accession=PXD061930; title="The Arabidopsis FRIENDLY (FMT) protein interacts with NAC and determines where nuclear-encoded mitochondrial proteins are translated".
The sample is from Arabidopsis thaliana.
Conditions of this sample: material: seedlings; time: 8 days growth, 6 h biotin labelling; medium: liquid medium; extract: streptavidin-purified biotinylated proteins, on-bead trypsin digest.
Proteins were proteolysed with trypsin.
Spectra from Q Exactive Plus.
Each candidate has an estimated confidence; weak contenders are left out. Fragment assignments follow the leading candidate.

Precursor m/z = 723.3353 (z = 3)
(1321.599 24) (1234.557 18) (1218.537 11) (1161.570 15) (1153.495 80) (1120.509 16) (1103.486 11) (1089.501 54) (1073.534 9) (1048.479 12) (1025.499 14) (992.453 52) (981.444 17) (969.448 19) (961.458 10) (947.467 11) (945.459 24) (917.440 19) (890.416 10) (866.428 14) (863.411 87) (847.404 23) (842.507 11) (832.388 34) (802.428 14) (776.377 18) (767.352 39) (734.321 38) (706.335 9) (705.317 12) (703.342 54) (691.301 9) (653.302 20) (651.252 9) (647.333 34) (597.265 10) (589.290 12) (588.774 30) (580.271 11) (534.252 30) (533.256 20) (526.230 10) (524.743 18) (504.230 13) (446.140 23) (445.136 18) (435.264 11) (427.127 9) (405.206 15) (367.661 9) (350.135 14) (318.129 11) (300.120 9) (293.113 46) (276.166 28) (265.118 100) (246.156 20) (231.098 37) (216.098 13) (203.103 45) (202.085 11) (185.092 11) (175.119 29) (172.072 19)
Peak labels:
- 175.119: y1+ +R
- 276.166: y2+ +T
- 405.206: y3+ +E
- 534.252: y4+ +E
- 647.333: y5+ +L
- 776.377: y6+ +E
- 863.411: y7+ +S
- 992.453: y8+ +E
- 1120.509: y9+ +Q
- 1234.557: y10+ +N
- 890.416: y15++
- 969.448: y17++ +SA
- 231.098: b2+ +TE
- 318.129: b3+ +S
- 526.230: b5+ +AH
- 597.265: b6+ +A
- 734.321: b7+ +H
- 367.661: b7++
- 847.404: b8+ +I
- 1048.479: b10+ +SN
- 524.743: b10++
- 588.774: b11++ +Q
- 1103.486: y9-NH3+
- 300.120: b3-H2O+
- 203.103: a2+
Peptide call: TESAHAHISNQESELEETR
Estimated confidence: secure, 99%
Modifications: none
Elemental formula: C87H138N28O37
Backbone bonds with an ion: 17 of 18
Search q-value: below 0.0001
Observed mass: 2166.984 Da